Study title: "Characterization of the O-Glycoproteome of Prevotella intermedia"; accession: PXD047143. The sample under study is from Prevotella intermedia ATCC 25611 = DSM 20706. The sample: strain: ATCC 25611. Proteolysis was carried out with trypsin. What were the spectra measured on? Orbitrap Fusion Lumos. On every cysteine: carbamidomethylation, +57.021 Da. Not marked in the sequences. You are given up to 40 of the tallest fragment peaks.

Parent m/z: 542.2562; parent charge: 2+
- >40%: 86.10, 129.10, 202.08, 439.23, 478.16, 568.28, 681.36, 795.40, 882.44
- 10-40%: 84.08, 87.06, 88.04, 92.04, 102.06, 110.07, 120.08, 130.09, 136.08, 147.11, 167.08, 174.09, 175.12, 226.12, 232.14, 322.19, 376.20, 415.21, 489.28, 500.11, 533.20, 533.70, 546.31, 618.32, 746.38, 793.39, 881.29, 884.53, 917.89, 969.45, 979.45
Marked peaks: 882.44 [y7], 202.08 [b2], 568.28 [y4], 795.40 [y6], 439.23 [y3], 86.10 [immonium L/I], 681.36 [y5], 174.09 [a2], 136.08 [immonium Y], 175.12 [y1], 102.06 [immonium E], 87.06 [a1]
Best candidate: NSSNLETYR
How sure: 0.99
Modifications: none
Calculated mass: 1082.4993 Da
Precursor mass error: -1.3 ppm
Intensity explained: 41%
Backbone bonds with an ion: 6 of 8
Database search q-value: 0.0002
Protein: RNA polymerase subunit sigma-70 (CUB97_11105, A0A2M8M3W1)
Probable co-eluting peptide: STM(ox)QELNSR (2+), giving 376.20 [y3], 489.28 [y4], 618.32 [y5], 746.38 [y6]